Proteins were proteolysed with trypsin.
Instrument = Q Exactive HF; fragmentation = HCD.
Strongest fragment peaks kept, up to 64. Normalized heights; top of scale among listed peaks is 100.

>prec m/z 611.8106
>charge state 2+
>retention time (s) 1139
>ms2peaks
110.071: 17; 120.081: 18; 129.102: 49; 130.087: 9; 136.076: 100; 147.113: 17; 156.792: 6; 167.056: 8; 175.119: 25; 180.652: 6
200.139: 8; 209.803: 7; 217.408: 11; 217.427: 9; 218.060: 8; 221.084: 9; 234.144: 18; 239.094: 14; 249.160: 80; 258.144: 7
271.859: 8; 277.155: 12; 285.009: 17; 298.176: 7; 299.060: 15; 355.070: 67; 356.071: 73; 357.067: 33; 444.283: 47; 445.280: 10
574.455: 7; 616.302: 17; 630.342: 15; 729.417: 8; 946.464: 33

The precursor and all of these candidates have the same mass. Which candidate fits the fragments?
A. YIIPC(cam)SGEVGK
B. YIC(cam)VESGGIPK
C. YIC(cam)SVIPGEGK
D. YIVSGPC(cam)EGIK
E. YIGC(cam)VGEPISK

The answer is E, YIGC(cam)VGEPISK. How many b and y ions does each candidate match? 3 for A, 3 for B, 3 for C, 3 for D and 7 for E.

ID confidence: near certain
Identified fragments: y1-H2O = 129.102; y1-NH3 = 130.087; Y immonium = 136.076; y1 = 147.113; GC(cam) internal = 218.060; y2 = 234.144; a2 = 249.160; b2 = 277.155; PIS internal = 298.176; y4 = 444.283; y6 = 630.342; y7 = 729.417; y9 = 946.464